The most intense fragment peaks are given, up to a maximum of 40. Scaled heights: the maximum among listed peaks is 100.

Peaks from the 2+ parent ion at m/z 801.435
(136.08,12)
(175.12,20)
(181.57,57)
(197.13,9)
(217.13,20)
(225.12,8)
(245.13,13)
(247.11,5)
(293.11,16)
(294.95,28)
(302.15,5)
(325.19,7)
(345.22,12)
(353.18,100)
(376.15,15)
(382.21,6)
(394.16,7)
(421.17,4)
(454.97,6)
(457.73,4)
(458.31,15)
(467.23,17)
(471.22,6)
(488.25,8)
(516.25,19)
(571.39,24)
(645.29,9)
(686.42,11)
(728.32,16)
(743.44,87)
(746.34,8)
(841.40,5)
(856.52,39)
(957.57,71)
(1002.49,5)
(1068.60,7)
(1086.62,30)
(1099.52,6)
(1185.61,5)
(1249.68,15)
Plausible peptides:
- [-17.0265]-QLQYETLGDILK[+42.0106]R	0.99
Modified residues: cyclisation to pyroglutamate on the N-terminus and acetylation on K12 | Theoretical neutral mass: 1600.8461 Da | Protein: Proteasome component ECM29 (ECM29, P38737) | Neutral mass: 1600.855 Da | Residues the ladder does not order: Q1-L2
Labelled peaks:
(136.08,12) (imm(Y))
(175.12,20) (y1+)
(181.57,57) (?)
(197.13,9) (a2+)
(217.13,20) (?)
(225.12,8) (b2+)
(245.13,13) (?)
(247.11,5) (?)
(293.11,16) (internal-YE)
(294.95,28) (?)
(302.15,5) (?)
(325.19,7) (a3+)
(345.22,12) (y2+)
(353.18,100) (b3+)
(376.15,15) (internal-YET-H2O)
(382.21,6) (?)
(394.16,7) (internal-YET)
(421.17,4) (internal-QYE)
(454.97,6) (?)
(457.73,4) (?)
(458.31,15) (y3+)
(467.23,17) (?)
(471.22,6) (?)
(488.25,8) (a4+)
(516.25,19) (b4+)
(571.39,24) (y4+)
(645.29,9) (b5+)
(686.42,11) (y5+)
(728.32,16) (b6-H2O+)
(743.44,87) (y6+)
(746.34,8) (b6+)
(841.40,5) (b7-H2O+)
(856.52,39) (y7+)
(957.57,71) (y8+)
(1002.49,5) (?)
(1068.60,7) (y9-H2O+)
(1086.62,30) (y9+)
(1099.52,6) (?)
(1185.61,5) (?)
(1249.68,15) (y10+)

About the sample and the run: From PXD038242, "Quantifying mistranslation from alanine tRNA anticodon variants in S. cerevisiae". Taxon: Saccharomyces cerevisiae. Digestion protease: trypsin. Fragmentation by HCD; spectra measured on Orbitrap Eclipse.